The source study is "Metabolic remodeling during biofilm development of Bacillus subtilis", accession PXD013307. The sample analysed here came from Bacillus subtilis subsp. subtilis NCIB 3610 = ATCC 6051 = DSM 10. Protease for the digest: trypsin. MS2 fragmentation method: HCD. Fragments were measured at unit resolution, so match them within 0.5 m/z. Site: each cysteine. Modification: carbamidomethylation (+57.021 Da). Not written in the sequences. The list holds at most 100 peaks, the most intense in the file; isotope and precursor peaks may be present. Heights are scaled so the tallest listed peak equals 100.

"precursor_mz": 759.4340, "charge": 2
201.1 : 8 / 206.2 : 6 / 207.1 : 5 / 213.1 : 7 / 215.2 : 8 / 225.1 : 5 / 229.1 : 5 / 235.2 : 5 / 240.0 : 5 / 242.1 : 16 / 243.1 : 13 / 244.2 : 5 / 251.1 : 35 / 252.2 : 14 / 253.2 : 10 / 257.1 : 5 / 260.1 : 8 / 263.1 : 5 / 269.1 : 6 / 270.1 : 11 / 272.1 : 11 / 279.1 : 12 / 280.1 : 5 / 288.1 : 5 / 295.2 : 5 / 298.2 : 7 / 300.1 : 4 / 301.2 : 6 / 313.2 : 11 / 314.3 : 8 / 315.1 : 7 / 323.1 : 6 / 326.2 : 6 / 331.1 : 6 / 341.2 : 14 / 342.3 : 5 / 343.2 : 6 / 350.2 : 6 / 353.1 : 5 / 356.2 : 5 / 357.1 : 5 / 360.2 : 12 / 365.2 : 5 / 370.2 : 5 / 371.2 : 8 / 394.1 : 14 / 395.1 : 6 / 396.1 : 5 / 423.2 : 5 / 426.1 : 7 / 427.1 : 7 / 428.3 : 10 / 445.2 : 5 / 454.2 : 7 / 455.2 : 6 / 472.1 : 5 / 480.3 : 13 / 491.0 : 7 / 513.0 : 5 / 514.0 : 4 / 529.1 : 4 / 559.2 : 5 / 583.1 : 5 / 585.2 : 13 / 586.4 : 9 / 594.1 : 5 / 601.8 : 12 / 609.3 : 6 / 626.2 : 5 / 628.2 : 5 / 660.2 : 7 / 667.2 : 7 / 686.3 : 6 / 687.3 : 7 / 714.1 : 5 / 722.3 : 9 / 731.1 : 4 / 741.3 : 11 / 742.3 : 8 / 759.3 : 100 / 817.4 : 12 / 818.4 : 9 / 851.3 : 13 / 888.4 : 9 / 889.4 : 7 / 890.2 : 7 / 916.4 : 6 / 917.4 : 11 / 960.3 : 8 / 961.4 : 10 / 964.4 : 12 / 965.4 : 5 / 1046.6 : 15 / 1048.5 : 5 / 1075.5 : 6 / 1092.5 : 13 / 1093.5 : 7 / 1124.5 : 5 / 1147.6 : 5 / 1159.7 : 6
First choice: LALQQLELEGYIK
Match probability: 0.90
Alternative assignments: none
Formula: C70H116N16O21 | Calculated monoisotopic mass: 1516.8501 Da | Precursor error: +2.2 ppm | Intensity explained: 15% | Cleavages seen: 9 of 12 | Protein match: HTH-type transcriptional repressor GamR (gamR, O31459) | Location: 46-58 | Observed mass: 1516.853 Da | Residues the ladder does not order: L1-L3, I12-K13
What each peak is: 260.1 -> y2, 423.2 -> y3, 480.3 -> y4, 609.3 -> y5, 722.3 -> y6, 851.3 -> y7, 964.4 -> y8, 1092.5 -> y9, 298.2 -> b3, 426.1 -> b4, 242.1 -> y2-H2O, 270.1 -> a3, 965.4 -> y8 iso1, 1093.5 -> y9 iso1